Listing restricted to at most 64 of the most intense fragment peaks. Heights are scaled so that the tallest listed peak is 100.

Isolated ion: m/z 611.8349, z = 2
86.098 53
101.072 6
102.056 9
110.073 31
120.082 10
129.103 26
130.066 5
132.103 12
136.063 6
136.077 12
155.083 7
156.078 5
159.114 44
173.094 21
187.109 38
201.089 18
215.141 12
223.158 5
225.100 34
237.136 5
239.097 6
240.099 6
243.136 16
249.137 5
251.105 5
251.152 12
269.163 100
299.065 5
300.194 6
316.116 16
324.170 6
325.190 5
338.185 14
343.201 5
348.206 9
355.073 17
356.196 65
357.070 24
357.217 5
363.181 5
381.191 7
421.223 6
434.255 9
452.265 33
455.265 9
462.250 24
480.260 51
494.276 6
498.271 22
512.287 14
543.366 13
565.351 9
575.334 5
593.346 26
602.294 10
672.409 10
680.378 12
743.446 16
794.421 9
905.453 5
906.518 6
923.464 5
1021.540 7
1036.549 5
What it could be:
1) SVLENPSHVQL [moderate, 75%]
2) SVLENAPLGHSV [very low, 10%]
What each peak is (first sequence):
m/z 86.098: Imm-L/I
m/z 159.114: a2+
m/z 187.109: b2+
m/z 110.073: Imm-H
m/z 243.136: y2-NH3+
m/z 680.378: y6+
m/z 132.103: y1+
m/z 794.421: y7+
m/z 102.056: Imm-E
m/z 421.223: internal PSHV
m/z 101.072: Imm-Q
m/z 300.194: b3+
m/z 324.170: internal SHV
m/z 923.464: y8+
m/z 1036.549: y9+
m/z 905.453: y8-H2O+

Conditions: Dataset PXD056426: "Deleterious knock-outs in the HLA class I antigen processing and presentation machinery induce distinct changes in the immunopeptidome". The specimen is from Homo sapiens. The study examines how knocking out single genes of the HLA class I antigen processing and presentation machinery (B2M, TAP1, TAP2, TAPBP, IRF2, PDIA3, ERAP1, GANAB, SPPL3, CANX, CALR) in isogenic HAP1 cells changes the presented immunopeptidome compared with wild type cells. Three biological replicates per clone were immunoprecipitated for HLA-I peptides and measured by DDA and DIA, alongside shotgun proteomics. Experimental condition: strain: HAP1; material: cultured cells; extract: HLA class I immunopeptides (W6/32 immunoprecipitation). Protease: none. Acquisition details: instrument Q Exactive HF, fragmentation HCD.